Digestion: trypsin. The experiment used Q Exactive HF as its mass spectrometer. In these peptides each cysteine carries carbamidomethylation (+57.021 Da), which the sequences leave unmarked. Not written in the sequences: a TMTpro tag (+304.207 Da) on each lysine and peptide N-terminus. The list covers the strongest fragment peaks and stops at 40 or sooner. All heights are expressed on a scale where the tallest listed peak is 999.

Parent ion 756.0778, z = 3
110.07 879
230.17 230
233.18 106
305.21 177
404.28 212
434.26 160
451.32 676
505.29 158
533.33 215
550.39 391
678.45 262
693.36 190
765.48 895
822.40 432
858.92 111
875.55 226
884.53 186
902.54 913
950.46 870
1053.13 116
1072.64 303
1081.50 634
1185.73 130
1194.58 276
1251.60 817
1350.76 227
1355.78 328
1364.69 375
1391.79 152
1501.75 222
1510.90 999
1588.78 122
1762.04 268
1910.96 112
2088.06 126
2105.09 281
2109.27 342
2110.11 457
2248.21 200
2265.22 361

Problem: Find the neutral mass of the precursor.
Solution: It is 2265.212 Da, since (m/z − 1.00728) × 3 gives that value.

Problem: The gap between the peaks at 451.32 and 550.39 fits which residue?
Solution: The spacing of 99.07 matches valine (V), whose residue mass is 99.07.

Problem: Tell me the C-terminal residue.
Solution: Lysine [K].

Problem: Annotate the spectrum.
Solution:
451.32 y1 +K
550.39 y2 +V
678.45 y3 +Q
765.48 y4 +S
902.54 y5 +H
1072.64 y7 +GI
1185.73 y8 +L
404.28 b1 +V
533.33 b2 +E
693.36 b3 +C
822.40 b4 +E
950.46 b5 +Q
1081.50 b6 +M
1194.58 b7 +L
1251.60 b8 +G
1364.69 b9 +I
1501.75 b10 +H
1588.78 b11 +S
858.92 b12++ +Q
884.53 y5-H2O
110.07 Imm-H
305.21 tag ion

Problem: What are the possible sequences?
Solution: VECEQMLGIHSQVK (0.99)

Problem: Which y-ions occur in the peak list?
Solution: y1, y2, y3, y4, y5, y7 and y8.